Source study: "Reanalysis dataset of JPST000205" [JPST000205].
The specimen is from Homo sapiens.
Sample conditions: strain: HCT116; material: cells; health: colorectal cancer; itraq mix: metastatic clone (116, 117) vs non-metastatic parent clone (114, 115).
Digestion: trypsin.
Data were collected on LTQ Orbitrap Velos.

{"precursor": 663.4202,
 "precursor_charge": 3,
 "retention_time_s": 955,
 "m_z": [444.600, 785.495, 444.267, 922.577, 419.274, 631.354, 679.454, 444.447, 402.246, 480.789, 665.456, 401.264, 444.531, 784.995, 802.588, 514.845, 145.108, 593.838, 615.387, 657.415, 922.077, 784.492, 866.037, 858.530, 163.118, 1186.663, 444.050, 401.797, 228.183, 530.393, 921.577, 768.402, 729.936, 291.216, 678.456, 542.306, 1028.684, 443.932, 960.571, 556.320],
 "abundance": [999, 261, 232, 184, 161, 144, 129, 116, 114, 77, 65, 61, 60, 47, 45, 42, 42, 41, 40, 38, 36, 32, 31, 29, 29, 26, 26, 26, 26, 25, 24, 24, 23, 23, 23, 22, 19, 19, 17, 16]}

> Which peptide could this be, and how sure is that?
1) [iTRAQ4plex]-IK[iTRAQ4plex]K[iTRAQ4plex]PEGK[iTRAQ4plex]PDQK[iTRAQ4plex] [high]

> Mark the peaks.
intact tag = 145.108, y1 = 291.216, y2-H2O = 401.264, b3++ = 401.797, y2-NH3 = 402.246, y2 = 419.274, y6++ = 480.789, b5++ = 514.845, b2 = 530.393, internal GK[iTRAQ4plex]PD = 542.306, internal K[iTRAQ4plex]PEG = 556.320, y8++ = 593.838, y4 = 631.354, p-H2O+++ = 657.415, b7++ = 679.454, y9++ = 729.936, internal PEGK[iTRAQ4plex]PD = 768.402, b9++ = 785.495, b3 = 802.588, y10++ = 866.037, y6 = 960.571, b5 = 1028.684, y8 = 1186.663

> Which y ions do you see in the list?
y1, y2, y4, y6, y8, y9 and y10.

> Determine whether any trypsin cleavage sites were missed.
The missed-cleavage count is 1, with no cut after K2.

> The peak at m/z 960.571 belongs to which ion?
m/z 960.571 = y6; the last 6 residues (GKPDQK), charge 1+.

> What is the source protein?
Matrin-3 (MATR3, P43243), residues 477 to 487.